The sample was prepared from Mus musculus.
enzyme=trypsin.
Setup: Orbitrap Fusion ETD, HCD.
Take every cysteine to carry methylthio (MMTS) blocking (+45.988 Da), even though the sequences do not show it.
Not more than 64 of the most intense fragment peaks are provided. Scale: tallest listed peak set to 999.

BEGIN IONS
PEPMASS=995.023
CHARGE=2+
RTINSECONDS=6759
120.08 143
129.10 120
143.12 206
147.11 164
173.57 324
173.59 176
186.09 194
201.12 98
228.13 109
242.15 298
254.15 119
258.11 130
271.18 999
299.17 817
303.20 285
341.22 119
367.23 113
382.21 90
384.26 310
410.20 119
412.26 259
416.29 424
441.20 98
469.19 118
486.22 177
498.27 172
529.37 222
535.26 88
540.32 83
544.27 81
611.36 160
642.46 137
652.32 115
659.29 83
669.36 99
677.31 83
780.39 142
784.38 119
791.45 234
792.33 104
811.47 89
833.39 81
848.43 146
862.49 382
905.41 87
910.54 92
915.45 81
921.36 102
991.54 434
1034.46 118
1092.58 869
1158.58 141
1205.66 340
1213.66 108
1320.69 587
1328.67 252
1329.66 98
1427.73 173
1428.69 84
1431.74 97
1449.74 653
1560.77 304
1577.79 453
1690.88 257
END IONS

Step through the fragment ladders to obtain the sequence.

With m/z 995.023 and charge 2+, the precursor has a neutral mass of 1988.031 Da.

y fragments, read from the C-terminus, starting with one water and one proton (19.018):
y1 147.11: +128.09 = K
y? 303.20: +156.09 = a gap that could be R, or G + V
y? 416.29: +113.09 = L/I
y? 529.37: +113.08 = L/I
y? 642.46: +113.09 = L/I
y? 791.45: +148.99 = C(+45.99)
y? 862.49: +71.04 = A
y? 991.54: +129.05 = E
y? 1092.58: +101.04 = T
y? 1205.66: +113.08 = L/I
y? 1320.69: +115.03 = D
y? 1449.74: +129.05 = E
y? 1577.79: +128.05 = Q
y? 1690.88: +113.09 = L/I
Final y -> MH+: 298.16 = a gap (residues unknown)

b ions, from the N-terminus, starting at a proton (1.007):
b? 186.09: +185.08 = a gap that could be A + N, or G + Q
b? 299.17: +113.08 = L/I
b? 412.26: +113.09 = L/I
b? 540.32: +128.06 = Q
b? 669.36: +129.04 = E
b? 784.38: +115.02 = D

Partial sequence: [185.08 Da]LLQEDLTEACLLL[156.09 Da]K. L is written for L/I.

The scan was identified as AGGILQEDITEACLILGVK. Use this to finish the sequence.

- AGG: calculated 185.080, observed 185.08
- GV: calculated 156.090, observed 156.09
Its calculated mass is 1988.032 Da, and the precursor gives 1988.031.

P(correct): 0.99
Explained peaks:
| m/z | ion |
|---|---|
| 129.10 | y1-H2O |
| 147.11 | y1 |
| 186.09 | b3 |
| 228.13 | GGI internal |
| 242.15 | LQ internal |
| 258.11 | QE internal |
| 271.18 | a4 |
| 299.17 | b4 |
| 303.20 | y3 |
| 341.22 | GGIL internal |
| 384.26 | a5 |
| 412.26 | b5 |
| 416.29 | y4 |
| 486.22 | LQED internal |
| 529.37 | y5 |
| 540.32 | b6 |
| 642.46 | y6 |
| 669.36 | b7 |
| 780.39 | y14-H2O++ |
| 784.38 | b8 |
| 791.45 | y7 |
| 862.49 | y8 |
| 991.54 | y9 |
| 1092.58 | y10 |
| 1205.66 | y11 |
| 1320.69 | y12 |
| 1431.74 | y13-H2O |
| 1449.74 | y13 |
| 1560.77 | y14-NH3 |
| 1577.79 | y14 |
| 1690.88 | y15 |
Probable co-eluting peptide: TGPAATTLSDTAAAESLVDSSEVTVIGFFK (3+, m/z 995.84): y4 498.27, y5 611.36, y7 811.47, y8 910.54, b10 915.45, y11 1213.66, y12 1328.67